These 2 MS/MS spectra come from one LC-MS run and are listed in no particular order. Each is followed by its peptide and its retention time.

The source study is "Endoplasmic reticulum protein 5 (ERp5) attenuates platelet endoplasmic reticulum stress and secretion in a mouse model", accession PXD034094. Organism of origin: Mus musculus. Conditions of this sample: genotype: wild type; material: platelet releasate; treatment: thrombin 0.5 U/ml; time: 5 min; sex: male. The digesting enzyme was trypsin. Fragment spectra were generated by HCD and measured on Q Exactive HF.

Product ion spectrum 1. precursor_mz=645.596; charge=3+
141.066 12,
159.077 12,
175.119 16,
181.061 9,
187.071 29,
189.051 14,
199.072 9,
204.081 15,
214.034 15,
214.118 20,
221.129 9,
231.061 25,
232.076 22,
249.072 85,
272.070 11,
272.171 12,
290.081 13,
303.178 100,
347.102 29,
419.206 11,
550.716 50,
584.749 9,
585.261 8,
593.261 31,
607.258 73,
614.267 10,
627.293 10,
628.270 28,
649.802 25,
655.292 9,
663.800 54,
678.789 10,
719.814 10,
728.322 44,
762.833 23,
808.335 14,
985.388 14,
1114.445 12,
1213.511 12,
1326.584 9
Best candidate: VNKEC(cam)C(cam)HGDLLEC(cam)ADD - 0.99
Annotated peaks:
| m/z | ion |
|---|---|
| 159.08 | internal AD-CO |
| 187.07 | internal AD |
| 204.08 | internal C(cam)A-CO |
| 214.12 | b2 |
| 231.06 | y2-H2O |
| 232.08 | internal C(cam)A |
| 249.07 | y2 |
| 272.07 | internal EC(cam)-H2O |
| 290.08 | internal EC(cam) |
| 347.10 | internal C(cam)AD |
| 550.72 | b9 2+ |
| 607.26 | b10 2+ |
| 614.27 | b5-NH3 |
| 655.29 | b11-NH3 2+ |
| 663.80 | b11 2+ |
| 719.81 | b12-NH3 2+ |
| 728.32 | b12 2+ |
| 808.34 | b13 2+ |
| 1213.51 | b10 |
| 1326.58 | b11 |
RT: 36.3 min

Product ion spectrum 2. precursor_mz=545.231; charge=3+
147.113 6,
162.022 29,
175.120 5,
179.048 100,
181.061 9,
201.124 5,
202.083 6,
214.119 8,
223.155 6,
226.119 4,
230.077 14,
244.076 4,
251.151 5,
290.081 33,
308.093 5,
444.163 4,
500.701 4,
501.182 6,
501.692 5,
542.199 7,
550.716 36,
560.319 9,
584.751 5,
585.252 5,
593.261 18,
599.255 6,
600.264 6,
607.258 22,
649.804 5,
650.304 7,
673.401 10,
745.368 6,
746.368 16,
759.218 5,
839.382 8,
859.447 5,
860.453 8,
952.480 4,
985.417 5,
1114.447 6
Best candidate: VNKEC(cam)C(cam)HGDLLEC(cam) - 0.99
Annotated peaks:
| m/z | ion |
|---|---|
| 179.05 | y1 |
| 214.12 | b2 |
| 290.08 | y2-H2O |
| 308.09 | y2 |
| 542.20 | b9-NH3 2+ |
| 550.72 | b9 2+ |
| 607.26 | b10 2+ |
RT: 33.4 min